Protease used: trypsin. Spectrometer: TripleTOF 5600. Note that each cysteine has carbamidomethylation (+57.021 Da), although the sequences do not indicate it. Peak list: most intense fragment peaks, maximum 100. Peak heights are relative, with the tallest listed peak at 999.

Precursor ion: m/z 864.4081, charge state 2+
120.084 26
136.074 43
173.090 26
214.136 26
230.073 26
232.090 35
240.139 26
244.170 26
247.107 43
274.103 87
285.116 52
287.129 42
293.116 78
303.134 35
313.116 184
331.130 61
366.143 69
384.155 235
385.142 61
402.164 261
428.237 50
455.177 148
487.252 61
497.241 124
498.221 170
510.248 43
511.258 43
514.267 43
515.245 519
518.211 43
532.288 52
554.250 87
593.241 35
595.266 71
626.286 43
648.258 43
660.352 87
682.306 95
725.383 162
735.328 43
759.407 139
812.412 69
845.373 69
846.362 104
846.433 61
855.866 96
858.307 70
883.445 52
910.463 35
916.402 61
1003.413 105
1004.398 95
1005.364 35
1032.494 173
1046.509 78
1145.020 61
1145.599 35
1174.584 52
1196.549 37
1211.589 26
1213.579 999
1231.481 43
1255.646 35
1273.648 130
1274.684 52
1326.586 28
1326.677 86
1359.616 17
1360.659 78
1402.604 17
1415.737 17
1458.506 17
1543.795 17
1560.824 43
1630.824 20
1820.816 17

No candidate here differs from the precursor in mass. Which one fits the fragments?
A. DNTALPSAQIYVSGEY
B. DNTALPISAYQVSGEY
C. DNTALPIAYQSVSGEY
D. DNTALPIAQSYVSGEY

Option B: DNTALPISAYQVSGEY.

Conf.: confident, 99%
Interpreted peaks: {"immonium Y": 136.074, "internal TA": 173.090, "b2": 230.073, "internal SGE": 274.103, "y2-H2O": 293.116, "a3": 303.134, "b3-H2O": 313.116, "b3": 331.130, "b4-H2O": 384.155, "b4-NH3": 385.142, "b4": 402.164, "y4": 455.177, "a5": 487.252, "b5-H2O": 497.241, "b5-NH3": 498.221, "b5": 515.245, "y5": 554.250, "b6-NH3": 595.266, "y6": 682.306, "b7": 725.383, "b8": 812.412, "y7": 845.373, "b9": 883.445, "y8": 916.402, "b10": 1046.509, "b11": 1174.584, "y11-NH3": 1196.549, "y11": 1213.579, "b12-H2O": 1255.646, "b12": 1273.648, "y12": 1326.677, "b13": 1360.659}